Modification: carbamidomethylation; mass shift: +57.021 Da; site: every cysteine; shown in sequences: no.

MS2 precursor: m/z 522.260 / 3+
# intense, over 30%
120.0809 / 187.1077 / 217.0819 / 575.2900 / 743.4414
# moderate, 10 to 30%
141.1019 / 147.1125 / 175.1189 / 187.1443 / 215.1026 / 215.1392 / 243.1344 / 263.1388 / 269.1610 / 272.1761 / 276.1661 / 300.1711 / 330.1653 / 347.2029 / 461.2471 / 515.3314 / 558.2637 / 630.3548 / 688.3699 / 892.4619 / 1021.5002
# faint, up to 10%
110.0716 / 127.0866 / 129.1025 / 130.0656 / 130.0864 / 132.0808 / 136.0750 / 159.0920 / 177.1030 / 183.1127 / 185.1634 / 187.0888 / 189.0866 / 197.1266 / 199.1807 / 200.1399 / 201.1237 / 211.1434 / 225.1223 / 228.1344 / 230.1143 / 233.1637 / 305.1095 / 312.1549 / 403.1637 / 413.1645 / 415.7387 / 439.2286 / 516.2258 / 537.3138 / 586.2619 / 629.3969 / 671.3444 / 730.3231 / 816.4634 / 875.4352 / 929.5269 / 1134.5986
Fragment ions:
- 175.12: y1+ +R
- 276.17: y2+ +T
- 347.20: y3+ +A
- 461.25: y4+ +N
- 575.29: y5+ +N
- 688.37: y6+ +L
- 892.46: y8+ +GF
- 1021.50: y9+ +E
- 1134.60: y10+ +L
- 215.10: b2+ +DV
- 730.32: b7+
- 558.26: y5-NH3+
- 671.34: y6-NH3+
- 875.44: y8-NH3+
- 413.16: b4-H2O+
- 187.11: a2+
- 189.09: internal SE-CO
- 200.14: internal LN-CO
- 215.14: internal EL-CO
- 217.08: internal SE
- 225.12: internal EL-H2O
- 228.13: internal LN
- 243.13: internal EL
- 312.15: internal SEL-H2O
- 330.17: internal SEL
- 120.08: Imm-F
Proposed peptide: DVSELEGFLNNATR
Probability correct: 0.99
Modifications: none | Share of listed intensity explained: 57% | Bond coverage: 11 of 13 | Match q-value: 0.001 | Protein: Calcyclin-binding protein (PSYICH_LOCUS6473, A0A9P0CZI3) | Location: 10-23 | Organism: Psylliodes chrysocephalus | Residues whose order the peaks leave open: D1-V2, S3-E4

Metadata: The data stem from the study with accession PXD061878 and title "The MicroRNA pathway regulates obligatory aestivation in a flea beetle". Source species: Psylliodes chrysocephalus. Sample conditions: material: whole body, adult females (pool of 4). The peptides come from proteins digested with trypsin. Fragmentation was carried out by HCD, with Q Exactive as the instrument.